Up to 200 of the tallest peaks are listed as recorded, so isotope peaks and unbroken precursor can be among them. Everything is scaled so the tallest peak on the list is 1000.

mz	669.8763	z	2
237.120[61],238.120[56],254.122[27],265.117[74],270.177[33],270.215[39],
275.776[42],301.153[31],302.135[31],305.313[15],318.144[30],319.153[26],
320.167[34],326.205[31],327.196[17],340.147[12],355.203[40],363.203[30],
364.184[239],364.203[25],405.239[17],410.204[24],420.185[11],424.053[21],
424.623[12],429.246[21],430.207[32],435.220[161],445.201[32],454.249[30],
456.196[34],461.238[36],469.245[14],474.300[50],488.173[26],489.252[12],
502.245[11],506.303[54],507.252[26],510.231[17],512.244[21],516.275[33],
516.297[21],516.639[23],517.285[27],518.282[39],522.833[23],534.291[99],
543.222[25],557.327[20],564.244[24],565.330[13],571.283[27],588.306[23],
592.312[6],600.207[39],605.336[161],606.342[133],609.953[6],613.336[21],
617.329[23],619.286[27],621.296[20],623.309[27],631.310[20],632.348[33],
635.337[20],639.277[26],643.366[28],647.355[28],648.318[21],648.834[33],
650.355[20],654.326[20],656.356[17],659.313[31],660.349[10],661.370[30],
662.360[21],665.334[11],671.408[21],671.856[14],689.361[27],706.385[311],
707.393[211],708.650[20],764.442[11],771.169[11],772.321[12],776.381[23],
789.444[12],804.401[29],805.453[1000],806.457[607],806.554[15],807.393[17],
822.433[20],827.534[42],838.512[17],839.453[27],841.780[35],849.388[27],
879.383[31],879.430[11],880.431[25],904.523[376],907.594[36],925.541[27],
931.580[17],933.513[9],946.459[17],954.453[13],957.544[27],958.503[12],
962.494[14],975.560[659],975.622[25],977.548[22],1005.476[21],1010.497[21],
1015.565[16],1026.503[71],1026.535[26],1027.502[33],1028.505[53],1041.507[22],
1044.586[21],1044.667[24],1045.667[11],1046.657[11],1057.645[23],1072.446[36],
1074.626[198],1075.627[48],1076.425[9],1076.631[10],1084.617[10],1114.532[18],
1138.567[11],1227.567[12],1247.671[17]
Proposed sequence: TYVAVVTPYGIR
Certainty: 99%
Competing matches: n/a
Modifications: none | Monoisotopic mass: 1337.7343 Da | Matched intensity: 60% | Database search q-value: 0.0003 | Measured neutral mass: 1337.738 Da
Ion assignments: 237.120 -> a2+, 265.117 -> b2+, 318.144 -> int PYG, 364.184 -> b3+, 435.220 -> b4+, 461.238 -> int VTPY, 516.275 -> b5-H2O+, 534.291 -> b5+, 588.306 -> y5-NH3+, 605.336 -> y5+, 689.361 -> y6-NH3+, 706.385 -> y6+, 707.393 -> y6+ iso1, 805.453 -> y7+, 806.457 -> y7+ iso1, 904.523 -> y8+, 957.544 -> y9-H2O+, 975.560 -> y9+, 1074.626 -> y10+, 1075.627 -> y10+ iso1, 1076.631 -> y10+ iso2

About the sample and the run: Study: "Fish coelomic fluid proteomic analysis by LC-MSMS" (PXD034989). Whole fluids stacked on NuPAGE gel and in-gel trypsin digested; HPLC fractions digested in solution. nanoLC on Aurora C18 column with 120 min (fluids) or 40 min (fractions) gradient, timsTOF Pro PASEF DDA. The protease here was trypsin. The peptides were measured on timsTOF Pro.